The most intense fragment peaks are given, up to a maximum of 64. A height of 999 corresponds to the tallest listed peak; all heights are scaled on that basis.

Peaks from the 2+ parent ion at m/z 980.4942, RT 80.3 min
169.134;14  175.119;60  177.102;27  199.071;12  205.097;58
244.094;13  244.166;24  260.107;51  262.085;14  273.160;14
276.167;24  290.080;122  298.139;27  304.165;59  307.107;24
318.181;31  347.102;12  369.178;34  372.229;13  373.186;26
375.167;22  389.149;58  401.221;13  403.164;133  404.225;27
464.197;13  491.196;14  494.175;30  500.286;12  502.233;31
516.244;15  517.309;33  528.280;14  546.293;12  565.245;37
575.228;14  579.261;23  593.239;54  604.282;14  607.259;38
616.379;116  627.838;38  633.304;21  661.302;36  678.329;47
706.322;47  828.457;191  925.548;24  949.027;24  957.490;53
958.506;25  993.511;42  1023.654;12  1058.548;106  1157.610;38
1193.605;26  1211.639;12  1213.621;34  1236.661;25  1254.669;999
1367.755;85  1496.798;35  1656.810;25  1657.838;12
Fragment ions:
175.119: y1
177.102: a2
205.097: b2
260.107: int(VC(+57.02))
262.085: int(C(+57.02)E-CO)
276.167: a3
290.080: int(C(+57.02)E)
304.165: b3
389.149: int(VC(+57.02)E)
403.164: int(C(+57.02)EL)
404.225: y3
464.197: b4
500.286: y4-NH3
502.233: int(VC(+57.02)EL)
517.309: y4
565.245: a5
575.228: b5-H2O
593.239: b5
616.379: y5
627.838: y11^2+
678.329: a6
706.322: b6
828.457: y7
1058.548: y9
1157.610: y10
1236.661: y11-H2O
1254.669: y11
1367.755: y12
1496.798: y13
Possible peptides:
1. GFVC(+57.02)ELPVTEPDVLTQR (confidence 0.99)
Molecular formula: C86H138N22O28S | Theoretical neutral mass: 1958.9772 Da | Intensity explained: 77% | Order taken from the database: G1-F2, T9-E10, P11-D12, T15-Q16

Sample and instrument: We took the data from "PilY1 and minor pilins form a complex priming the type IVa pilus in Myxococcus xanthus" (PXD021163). Species sampled: Myxococcus xanthus DK 1622. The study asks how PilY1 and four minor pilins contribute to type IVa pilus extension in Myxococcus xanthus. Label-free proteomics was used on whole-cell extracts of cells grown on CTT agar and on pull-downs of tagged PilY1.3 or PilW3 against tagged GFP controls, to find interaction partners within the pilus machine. Sample conditions: strain: DK1622 derivative. Digested with trypsin. Instrument | Q Exactive.